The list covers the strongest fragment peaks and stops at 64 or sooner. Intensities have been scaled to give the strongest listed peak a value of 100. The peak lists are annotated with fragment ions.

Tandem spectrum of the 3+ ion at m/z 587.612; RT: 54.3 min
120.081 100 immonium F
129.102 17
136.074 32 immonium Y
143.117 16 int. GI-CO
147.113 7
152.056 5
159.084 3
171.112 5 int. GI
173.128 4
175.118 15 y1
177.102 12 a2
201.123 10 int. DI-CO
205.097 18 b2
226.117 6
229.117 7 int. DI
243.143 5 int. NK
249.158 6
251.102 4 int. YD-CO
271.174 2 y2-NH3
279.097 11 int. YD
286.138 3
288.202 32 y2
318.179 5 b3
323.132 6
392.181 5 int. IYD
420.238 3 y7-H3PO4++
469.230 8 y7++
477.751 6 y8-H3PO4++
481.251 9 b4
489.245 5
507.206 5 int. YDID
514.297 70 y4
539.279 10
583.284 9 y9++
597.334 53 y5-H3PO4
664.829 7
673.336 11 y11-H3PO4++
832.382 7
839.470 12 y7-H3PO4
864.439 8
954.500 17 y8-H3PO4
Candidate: FGIYDIDNKT[Phospho]PELR (99%)
Modified residues: phosphorylation on T10 | Chemical formula: C76H118N19O27P | Intensity explained: 84% | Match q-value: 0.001 | Protein: Copine-1 (CPNE1, Q99829) | Location: 76-89 | Neutral mass: 1759.814 Da | Order not shown by the fragments: F1-G2, I6-D7, N8-T10, P11-E12

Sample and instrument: Species: Homo sapiens. Sample conditions: material: cancer cell line. Enzyme used for proteolysis: trypsin. Tandem mass spectra were obtained on Q Exactive Plus.